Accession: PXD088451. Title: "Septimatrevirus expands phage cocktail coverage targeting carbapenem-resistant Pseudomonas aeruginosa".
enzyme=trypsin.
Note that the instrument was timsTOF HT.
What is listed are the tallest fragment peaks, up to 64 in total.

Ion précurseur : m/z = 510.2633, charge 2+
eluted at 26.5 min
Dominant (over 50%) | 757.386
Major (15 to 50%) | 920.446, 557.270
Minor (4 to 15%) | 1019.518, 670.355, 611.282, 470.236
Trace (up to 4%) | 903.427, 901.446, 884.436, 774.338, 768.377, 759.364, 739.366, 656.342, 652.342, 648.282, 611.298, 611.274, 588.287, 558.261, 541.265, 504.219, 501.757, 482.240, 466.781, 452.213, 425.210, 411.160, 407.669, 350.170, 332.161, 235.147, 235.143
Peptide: VYSLSHGEK (99%)
Mods: none; Calculated monoisotopic mass: 1018.5084 Da; Precursor mass error: +3.6 ppm; Matched intensity: 84%; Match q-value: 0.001; Measured neutral mass: 1018.512 Da; Stretches of unproven order: H6-K9
Fragment assignments: y7 at 757.386; y8 at 920.446; y5 at 557.270; p at 1019.518; y6 at 670.355; y4 at 470.236; y8-NH3 at 903.427; b3 at 350.170; int. SHGE at 411.160; a2 at 235.143; b3-H2O at 332.161; y8-NH3^2 at 452.213; y6-H2O at 652.342; y7-H2O at 739.366; p-NH3^2 at 501.757